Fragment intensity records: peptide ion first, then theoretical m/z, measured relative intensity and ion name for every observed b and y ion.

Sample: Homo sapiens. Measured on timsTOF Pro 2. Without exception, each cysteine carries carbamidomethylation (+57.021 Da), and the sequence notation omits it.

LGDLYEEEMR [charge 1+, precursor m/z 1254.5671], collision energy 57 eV
306.159	999	y2
435.202	137	y3
564.245	287	y4
693.287	329	y5
856.351	274	y6
949.415	287	b8
969.435	342	y7

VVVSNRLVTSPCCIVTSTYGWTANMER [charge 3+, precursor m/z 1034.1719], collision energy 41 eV
304.162	437	y2
435.202	487	y3
454.208	512	y7 2+
549.245	275	y4
564.251	712	y9 2+
614.774	437	y10 2+
620.282	699	y5
655.389	325	b6
656.856	699	b12 2+
658.290	337	y11 2+
721.330	287	y6
736.871	999	b13 2+
758.348	537	y13 2+
768.473	612	b7
793.413	837	b14 2+
842.947	537	b15 2+
867.541	674	b8
893.471	599	b16 2+
907.409	487	y7
936.987	549	b17 2+
964.431	624	y8
968.589	500	b9
1023.448	337	y17 2+
1055.621	887	b10
1097.553	287	b20 2+
1117.487	150	y19 2+
1127.494	150	y9
1228.542	125	y10
1315.574	137	y11
1416.621	125	y12
1472.735	150	b13
1515.690	387	y13
1684.887	137	b15

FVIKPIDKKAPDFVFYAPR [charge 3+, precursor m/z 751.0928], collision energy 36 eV
247.144	568	b2
272.172	91	y2
343.209	159	y3
360.228	620	b3
488.323	174	b4
506.272	477	y4
535.342	999	b9 2+
556.282	469	y9 2+
570.861	598	b10 2+
585.376	166	b5
591.801	424	y10 2+
619.387	182	b11 2+
653.341	560	y5
655.848	242	y11 2+
676.900	189	b12 2+
698.460	288	b6
719.896	197	y12 2+
750.435	538	b13 2+
752.409	174	y6
777.409	189	y13 2+
813.487	454	b7
882.478	197	y15 2+
899.477	204	y7
941.582	151	b8
946.525	220	y16 2+
990.553	401	b17 2+
1003.067	265	y17 2+
1014.504	227	y8
1052.601	76	y18 2+
1111.557	636	y9
1140.714	76	b10
1182.594	628	y10
1310.689	76	y11

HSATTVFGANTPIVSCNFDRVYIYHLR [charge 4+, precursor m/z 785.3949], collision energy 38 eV
401.198	943	b8 2+
436.717	513	b9 2+
498.231	153	b5
544.262	569	b11 2+
560.325	736	y8 2+
597.299	208	b6
701.409	139	y5
744.367	597	b7
801.389	666	b8
871.925	569	y13 2+
872.426	611	b9
921.459	278	y14 2+
978.001	291	y15 2+
986.469	208	b10
1026.528	999	y16 2+
1077.052	333	y17 2+
1087.517	291	b11
1088.516	319	b20 2+
1198.102	153	y20 2+